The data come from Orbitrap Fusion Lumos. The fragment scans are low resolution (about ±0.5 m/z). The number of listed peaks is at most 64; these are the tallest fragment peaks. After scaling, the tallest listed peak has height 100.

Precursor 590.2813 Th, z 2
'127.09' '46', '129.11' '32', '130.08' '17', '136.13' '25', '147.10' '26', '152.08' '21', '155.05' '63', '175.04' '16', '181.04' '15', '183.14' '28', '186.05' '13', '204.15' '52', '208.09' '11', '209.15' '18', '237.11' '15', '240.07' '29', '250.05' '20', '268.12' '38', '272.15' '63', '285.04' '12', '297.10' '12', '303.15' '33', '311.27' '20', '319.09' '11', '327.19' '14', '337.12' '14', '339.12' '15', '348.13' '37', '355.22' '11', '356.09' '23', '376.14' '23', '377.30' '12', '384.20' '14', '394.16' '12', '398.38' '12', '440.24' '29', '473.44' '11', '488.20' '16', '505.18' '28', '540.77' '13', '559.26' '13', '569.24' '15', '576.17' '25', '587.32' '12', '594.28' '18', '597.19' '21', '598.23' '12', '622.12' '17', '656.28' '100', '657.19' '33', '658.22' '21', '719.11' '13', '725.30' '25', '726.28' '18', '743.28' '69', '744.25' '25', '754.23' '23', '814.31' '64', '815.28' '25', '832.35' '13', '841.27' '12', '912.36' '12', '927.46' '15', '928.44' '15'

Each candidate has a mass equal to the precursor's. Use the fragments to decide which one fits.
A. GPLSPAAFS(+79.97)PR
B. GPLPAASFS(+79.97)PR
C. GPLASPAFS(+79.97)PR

Pick C, GPLASPAFS(+79.97)PR.

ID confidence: 0.99
Assigned peaks: a_2 (127.09), b_2 (155.05), y_1 (175.04), a_3 (240.07), b_3-18 (250.05), b_3 (268.12), y_2 (272.15), a_4 (311.27), b_4 (339.12), y_4-98 (488.20), y_5-98 (559.26), b_7 (594.28), y_6-98 (656.28), y_7-98 (743.28), y_7-98+i (744.25), y_6 (754.23), y_8-98 (814.31), y_8-98+i (815.28), y_7 (841.27), y_8 (912.36), y_9-98 (927.46)